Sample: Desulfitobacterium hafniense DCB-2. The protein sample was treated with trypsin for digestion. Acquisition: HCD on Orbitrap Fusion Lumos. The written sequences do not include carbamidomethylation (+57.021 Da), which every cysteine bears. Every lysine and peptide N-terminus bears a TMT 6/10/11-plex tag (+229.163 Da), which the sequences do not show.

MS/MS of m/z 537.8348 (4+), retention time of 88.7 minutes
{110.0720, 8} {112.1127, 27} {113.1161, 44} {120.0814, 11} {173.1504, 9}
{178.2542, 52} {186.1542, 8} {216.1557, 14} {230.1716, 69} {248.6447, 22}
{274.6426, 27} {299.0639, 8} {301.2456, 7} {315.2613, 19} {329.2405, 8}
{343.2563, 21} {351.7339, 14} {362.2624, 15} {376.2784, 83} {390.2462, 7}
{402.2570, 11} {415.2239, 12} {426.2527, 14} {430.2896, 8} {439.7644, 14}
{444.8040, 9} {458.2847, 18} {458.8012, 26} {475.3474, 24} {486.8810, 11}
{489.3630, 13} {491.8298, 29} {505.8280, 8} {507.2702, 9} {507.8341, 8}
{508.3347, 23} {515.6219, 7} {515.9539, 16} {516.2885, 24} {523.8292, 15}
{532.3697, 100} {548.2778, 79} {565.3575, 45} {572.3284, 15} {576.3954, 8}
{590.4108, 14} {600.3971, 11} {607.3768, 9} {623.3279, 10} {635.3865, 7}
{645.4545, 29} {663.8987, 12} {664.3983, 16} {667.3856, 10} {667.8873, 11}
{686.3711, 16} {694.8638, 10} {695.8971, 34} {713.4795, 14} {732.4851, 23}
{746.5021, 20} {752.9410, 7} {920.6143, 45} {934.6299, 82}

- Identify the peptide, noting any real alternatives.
  KDTIVNM(ox)GGLLGVK, 99%

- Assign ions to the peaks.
  whole tag 230.17
b2^2 351.73
y1 376.28
b3^2 402.26
b4^2 458.80
y2 475.35
b5^2 508.33
y3 532.37
b6^2 565.36
y4 645.45
b8^2 667.39
b8^2 M+1 667.89
b9^2 695.90

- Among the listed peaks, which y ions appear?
  y1, y2, y3 and y4.

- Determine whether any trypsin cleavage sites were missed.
  1 altogether: after K1.

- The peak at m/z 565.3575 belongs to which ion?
  For m/z 565.3575, the assignment is b6^2: the first 6 residues (KDTIVN), charge 2+.